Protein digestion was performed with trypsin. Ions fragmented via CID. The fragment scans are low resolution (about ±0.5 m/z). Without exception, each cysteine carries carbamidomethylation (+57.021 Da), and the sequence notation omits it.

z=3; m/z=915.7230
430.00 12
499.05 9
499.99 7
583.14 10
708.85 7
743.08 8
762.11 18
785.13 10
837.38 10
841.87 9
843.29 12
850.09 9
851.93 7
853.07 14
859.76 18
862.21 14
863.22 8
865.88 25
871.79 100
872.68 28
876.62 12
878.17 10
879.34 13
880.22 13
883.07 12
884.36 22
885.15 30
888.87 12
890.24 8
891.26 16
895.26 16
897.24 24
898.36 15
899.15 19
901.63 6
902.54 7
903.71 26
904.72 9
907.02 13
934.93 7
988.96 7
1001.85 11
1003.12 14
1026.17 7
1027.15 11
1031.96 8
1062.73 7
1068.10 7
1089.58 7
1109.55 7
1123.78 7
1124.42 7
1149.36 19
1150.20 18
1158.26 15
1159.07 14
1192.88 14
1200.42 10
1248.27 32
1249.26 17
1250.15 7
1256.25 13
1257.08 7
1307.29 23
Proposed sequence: AEQTPEELEMEDGDEIDAMLHQTGG (very likely)
Share of listed intensity explained: 10%
Measured neutral mass: 2744.147 Da
Residues whose order the peaks leave open: A1-T4, P5-E9, M10-A18, M19-L20, Q22-T23
Interpreted peaks: b23++ = 1307.29, y16++ = 859.76, b21++ = 1192.88, b4 = 430.00, b18++ = 1001.85, y5 = 499.05